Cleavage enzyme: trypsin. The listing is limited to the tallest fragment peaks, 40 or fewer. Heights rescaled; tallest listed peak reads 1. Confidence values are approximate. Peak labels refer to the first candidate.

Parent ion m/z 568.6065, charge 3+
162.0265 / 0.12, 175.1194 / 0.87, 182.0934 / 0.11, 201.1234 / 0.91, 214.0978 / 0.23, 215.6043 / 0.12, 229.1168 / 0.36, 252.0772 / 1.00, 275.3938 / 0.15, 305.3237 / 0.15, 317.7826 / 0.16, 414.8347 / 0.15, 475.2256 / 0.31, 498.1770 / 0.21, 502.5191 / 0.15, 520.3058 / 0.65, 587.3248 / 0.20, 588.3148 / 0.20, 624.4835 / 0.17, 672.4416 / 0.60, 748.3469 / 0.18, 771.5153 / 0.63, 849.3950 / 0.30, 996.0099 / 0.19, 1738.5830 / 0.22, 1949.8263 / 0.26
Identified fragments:
175.1194 → y1
182.0934 → b2-H2O
475.2256 → y4
588.3148 → y5
748.3469 → y6
849.3950 → y7
Proposed peptides:
1. AQEAVDAGITC(+57.02)LGENR (confidence 90%)
Modified residues: carbamidomethylation on C11
Elemental formula: C68H114N22O27S
Monoisotopic mass: 1702.7944 Da
Matched intensity: 23%
Precursor neutral mass: 1702.798 Da